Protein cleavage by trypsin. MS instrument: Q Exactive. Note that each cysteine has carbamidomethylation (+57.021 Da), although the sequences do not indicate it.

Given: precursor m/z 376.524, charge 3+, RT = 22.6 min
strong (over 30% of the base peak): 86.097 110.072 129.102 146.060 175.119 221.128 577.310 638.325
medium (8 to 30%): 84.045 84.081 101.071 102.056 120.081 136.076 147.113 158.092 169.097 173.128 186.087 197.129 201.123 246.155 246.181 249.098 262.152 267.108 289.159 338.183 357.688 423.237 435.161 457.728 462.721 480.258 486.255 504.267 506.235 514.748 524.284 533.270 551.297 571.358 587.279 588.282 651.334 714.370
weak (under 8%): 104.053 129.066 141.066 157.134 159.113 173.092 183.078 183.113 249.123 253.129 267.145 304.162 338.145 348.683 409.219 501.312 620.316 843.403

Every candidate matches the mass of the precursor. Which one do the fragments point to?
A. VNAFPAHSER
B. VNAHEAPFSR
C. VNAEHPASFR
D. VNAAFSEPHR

(C)

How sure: very strong
Peak annotations: imm(E-H2O) at 84.045; imm(E) at 102.056; imm(H) at 110.072; imm(F) at 120.081; y1-NH3 at 158.092; y1 at 175.119; b3-H2O at 267.145; y5++ at 289.159; internal AEH at 338.145; y6-H2O++ at 348.683; y6++ at 357.688; y3 at 409.219; y8++ at 457.728; y4 at 480.258; y9-NH3++ at 506.235; y9++ at 514.748; y5 at 577.310; y6 at 714.370; y7 at 843.403